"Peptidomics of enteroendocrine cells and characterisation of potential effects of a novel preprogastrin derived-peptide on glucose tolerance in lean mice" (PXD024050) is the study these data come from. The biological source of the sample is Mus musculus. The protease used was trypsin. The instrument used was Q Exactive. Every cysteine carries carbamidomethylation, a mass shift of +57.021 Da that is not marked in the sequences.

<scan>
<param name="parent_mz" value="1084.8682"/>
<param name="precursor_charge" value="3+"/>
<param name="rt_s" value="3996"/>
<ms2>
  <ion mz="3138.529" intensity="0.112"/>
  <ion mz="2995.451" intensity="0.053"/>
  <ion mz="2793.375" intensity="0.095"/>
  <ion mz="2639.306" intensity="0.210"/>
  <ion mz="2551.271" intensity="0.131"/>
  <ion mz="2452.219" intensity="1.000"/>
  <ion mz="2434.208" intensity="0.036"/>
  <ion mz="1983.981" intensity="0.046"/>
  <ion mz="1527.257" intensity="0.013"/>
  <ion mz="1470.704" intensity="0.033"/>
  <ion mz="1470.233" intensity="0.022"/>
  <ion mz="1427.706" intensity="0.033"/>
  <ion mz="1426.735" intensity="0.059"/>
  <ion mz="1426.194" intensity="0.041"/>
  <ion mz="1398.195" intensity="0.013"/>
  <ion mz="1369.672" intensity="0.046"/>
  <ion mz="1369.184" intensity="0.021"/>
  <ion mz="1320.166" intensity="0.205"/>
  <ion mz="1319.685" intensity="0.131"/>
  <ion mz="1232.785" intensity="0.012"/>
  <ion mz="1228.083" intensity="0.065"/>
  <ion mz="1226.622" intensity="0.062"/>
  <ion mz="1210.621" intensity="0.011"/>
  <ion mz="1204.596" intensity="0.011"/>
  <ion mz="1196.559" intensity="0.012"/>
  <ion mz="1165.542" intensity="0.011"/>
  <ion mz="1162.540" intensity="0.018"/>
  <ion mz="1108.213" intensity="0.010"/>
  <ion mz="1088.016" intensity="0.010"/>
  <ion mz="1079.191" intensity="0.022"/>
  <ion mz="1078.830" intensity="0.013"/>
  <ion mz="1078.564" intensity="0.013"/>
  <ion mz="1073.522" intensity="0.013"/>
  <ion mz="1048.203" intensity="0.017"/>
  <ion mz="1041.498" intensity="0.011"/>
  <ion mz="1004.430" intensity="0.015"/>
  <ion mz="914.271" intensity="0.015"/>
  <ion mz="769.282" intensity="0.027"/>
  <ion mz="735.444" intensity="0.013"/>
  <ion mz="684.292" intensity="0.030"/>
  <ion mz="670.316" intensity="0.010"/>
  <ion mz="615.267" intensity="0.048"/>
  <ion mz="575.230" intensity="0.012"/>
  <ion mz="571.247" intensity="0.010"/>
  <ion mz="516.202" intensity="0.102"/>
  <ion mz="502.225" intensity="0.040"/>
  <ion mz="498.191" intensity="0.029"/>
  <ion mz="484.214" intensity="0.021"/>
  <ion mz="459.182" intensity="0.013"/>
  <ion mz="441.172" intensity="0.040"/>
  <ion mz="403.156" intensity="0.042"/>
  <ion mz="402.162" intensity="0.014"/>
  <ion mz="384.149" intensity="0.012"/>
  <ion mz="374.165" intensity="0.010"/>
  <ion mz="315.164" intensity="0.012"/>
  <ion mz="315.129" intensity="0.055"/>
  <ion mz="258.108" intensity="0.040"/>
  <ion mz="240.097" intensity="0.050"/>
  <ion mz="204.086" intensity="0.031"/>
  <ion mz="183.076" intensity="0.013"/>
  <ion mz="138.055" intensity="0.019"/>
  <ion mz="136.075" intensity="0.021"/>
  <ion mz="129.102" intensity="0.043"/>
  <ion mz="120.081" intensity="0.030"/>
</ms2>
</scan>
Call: [Acetyl]-ASGGSGGVSVPALWSEVNRYGQNSDFTRALK, 0.90
Molecular formula: C141H218N42O47
Calculated mass: 3251.5960 Da
Intensity explained: 62%
Protein match: Signal recognition particle subunit SRP72 (Srp72, F8VQC1)
Residues: 2-32
Protein's organism: Mus musculus
Neutral mass: 3251.583 Da
Order taken from the database: A1-G3, P11-D25, F26-K31
Peak assignments: 120.081 -> imm(F), 129.102 -> y1-18, 136.075 -> imm(Y), 183.076 -> b2-18, 240.097 -> b3-18, 258.108 -> b3, 315.129 -> b4, 374.165 -> a5, 384.149 -> b5-18, 402.162 -> b5, 403.156 -> internal WSE, 441.172 -> b6-18, 459.182 -> b6, 498.191 -> b7-18, 502.225 -> internal WSEV, 516.202 -> b7, 615.267 -> b8, 684.292 -> b9-18, 735.444 -> y6, 1079.191 -> prec-17^3, 1226.622 -> y21^2, 1319.685 -> y23^2, 1369.184 -> y24^2, 1426.194 -> y26^2, 2434.208 -> y21-18, 2452.219 -> y21, 2551.271 -> y22, 2995.451 -> y28